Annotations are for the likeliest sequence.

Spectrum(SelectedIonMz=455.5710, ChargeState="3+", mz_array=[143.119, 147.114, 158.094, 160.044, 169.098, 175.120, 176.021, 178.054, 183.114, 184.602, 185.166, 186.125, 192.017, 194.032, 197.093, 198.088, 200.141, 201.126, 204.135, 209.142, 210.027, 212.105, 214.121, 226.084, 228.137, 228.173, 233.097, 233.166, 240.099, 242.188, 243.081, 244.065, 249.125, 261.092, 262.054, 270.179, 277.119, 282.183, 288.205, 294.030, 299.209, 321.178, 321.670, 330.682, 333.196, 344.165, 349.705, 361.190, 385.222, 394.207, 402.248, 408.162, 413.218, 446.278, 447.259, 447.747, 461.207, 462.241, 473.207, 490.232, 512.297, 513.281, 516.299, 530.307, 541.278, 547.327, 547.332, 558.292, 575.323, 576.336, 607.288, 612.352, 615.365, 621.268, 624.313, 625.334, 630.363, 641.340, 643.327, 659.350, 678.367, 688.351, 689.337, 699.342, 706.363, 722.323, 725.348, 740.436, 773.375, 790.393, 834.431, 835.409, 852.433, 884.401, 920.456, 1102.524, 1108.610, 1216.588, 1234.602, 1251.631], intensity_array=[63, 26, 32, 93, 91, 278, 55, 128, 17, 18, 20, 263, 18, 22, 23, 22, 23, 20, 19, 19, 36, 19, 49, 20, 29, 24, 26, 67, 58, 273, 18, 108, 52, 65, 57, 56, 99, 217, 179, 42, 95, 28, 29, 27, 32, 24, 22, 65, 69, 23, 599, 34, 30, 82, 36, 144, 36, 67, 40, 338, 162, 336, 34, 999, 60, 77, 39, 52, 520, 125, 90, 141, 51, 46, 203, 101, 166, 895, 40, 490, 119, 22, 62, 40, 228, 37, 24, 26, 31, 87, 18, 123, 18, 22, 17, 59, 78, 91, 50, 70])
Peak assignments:
y1 +R	175.120
y2 +L	288.205
y3 +N	402.248
y4 +Q	530.307
y5 +E	659.350
y6 +M	790.393
b2 +(+57.02)-IK	299.209
b3 +F	446.278
b4 +E	575.323
b5 +M	706.363
b6 +E	835.409
y1-NH3	158.094
y3-NH3	385.222
y4-H2O	512.297
y4-NH3	513.281
y5-H2O	641.340
y5-H2O(2+)	321.178
b2-NH3	282.183
b4-NH3	558.292
b5-H2O	688.351
b5-NH3	689.337
a1	143.119
a4	547.327
a5	678.367
internal NL-CO	200.141
internal NL	228.137
internal EM-CO	233.097
internal EM-H2O	243.081
internal FE-CO	249.125
internal EM	261.092
internal FE	277.119
internal FEM	408.162
Best candidate: (+57.02)-IKFEMEQNLR
Posterior probability: 55%
Lower-ranked matches: IK(+57.02)FEMEQNLR (15%)
Precursor neutral mass: 1363.691 Da

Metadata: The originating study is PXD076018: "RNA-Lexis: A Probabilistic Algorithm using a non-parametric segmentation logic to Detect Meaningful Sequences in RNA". Sample origin: Homo sapiens. The peptides come from proteins digested with trypsin. Instrument: Orbitrap Exploris 480. Fragments with a clear isotope pattern were recalculated as singly charged ions.